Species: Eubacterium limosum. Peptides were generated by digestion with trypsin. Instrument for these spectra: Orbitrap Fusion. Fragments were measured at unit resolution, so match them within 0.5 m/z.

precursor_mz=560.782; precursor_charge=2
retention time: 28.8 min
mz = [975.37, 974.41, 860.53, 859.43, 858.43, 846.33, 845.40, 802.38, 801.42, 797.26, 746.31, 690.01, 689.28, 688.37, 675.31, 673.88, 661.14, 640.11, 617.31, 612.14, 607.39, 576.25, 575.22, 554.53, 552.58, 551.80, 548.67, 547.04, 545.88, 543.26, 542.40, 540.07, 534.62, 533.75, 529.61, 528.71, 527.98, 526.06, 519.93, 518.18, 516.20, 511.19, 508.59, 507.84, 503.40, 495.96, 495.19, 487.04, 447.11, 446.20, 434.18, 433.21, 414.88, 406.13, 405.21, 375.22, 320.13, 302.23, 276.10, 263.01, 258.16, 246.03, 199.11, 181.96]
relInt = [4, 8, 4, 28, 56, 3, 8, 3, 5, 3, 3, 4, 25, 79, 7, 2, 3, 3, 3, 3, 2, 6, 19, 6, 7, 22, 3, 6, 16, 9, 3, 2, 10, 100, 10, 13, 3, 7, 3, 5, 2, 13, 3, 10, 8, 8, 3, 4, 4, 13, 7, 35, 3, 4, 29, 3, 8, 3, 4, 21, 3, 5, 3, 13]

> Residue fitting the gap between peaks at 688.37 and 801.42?
A difference of 113.05 is observed; it matches leucine or isoleucine (L/I), residue mass 113.08.

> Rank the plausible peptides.
DM(ox)GILEAVEK (firm, 99%)

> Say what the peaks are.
[(688.37, "y6"), (858.43, "y8"), (433.21, "b4"), (405.21, "a4"), (859.43, "y8 M+1"), (689.28, "y6 M+1"), (551.80, "parent-H2O^2+"), (263.01, "b2"), (575.22, "y5"), (446.20, "y4"), (845.40, "b8"), (503.40, "y9^2+"), (974.41, "b9"), (320.13, "b3"), (434.18, "b4 M+1"), (675.31, "b6"), (576.25, "y5 M+1"), (801.42, "y7"), (518.18, "a5"), (276.10, "y2"), (975.37, "b9 M+1"), (447.11, "y4 M+1"), (746.31, "b7"), (846.33, "b8 M+1"), (375.22, "y3"), (802.38, "y7 M+1"), (258.16, "y2-H2O")]

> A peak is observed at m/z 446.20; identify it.
m/z 446.20 corresponds to y4, i.e. the last 4 residues (AVEK), charge 1+.

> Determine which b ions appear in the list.
b2, b3, b4, b6, b7, b8 and b9.

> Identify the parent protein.
DUF1858 domain-containing protein (B2M23_14835, A0AAC9QW54), residues 7 to 16.